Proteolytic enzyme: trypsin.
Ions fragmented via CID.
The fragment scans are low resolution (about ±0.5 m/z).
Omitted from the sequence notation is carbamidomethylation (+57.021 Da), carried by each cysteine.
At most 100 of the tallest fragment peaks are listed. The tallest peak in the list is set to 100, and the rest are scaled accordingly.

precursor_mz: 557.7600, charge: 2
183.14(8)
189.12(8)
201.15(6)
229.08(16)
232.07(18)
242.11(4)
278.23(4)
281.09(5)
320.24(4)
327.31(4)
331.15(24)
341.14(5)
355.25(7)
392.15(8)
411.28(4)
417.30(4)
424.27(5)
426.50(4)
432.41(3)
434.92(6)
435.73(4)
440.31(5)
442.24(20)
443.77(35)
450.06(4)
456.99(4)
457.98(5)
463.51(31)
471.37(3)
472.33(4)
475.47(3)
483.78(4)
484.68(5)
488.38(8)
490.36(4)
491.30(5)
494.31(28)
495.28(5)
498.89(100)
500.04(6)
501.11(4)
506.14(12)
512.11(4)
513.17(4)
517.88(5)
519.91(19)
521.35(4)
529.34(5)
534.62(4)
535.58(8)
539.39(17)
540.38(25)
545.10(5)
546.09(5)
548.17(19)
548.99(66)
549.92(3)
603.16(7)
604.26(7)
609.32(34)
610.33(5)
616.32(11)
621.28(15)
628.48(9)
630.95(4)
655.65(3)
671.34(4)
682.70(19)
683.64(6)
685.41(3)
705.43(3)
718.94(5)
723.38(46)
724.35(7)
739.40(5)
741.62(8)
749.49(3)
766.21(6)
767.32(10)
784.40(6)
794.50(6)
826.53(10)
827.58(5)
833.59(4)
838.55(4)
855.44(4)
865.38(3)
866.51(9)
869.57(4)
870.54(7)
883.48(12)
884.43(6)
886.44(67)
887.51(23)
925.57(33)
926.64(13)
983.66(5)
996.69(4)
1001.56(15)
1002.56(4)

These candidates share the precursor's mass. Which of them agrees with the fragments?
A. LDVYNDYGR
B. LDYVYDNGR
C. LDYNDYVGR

Option C. b and y ions matched in the spectrum: 8 for A, 10 for B and 15 for C.

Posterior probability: 99%
Interpreted peaks: 201.15 [a2] | 229.08 [b2] | 232.07 [y2] | 331.15 [y3] | 392.15 [b3] | 443.77 [y7(2+)] | 488.38 [b4-18] | 494.31 [y4] | 495.28 [y4 isotope] | 506.14 [b4] | 548.99 [precursor-18(2+)] | 609.32 [y5] | 610.33 [y5 isotope] | 621.28 [b5] | 705.43 [y6-18] | 723.38 [y6] | 724.35 [y6 isotope] | 767.32 [b6-17] | 784.40 [b6] | 865.38 [b7-18] | 866.51 [b7-17] | 883.48 [b7] | 884.43 [b7 isotope] | 886.44 [y7] | 887.51 [y7 isotope] | 1001.56 [y8] | 1002.56 [y8 isotope]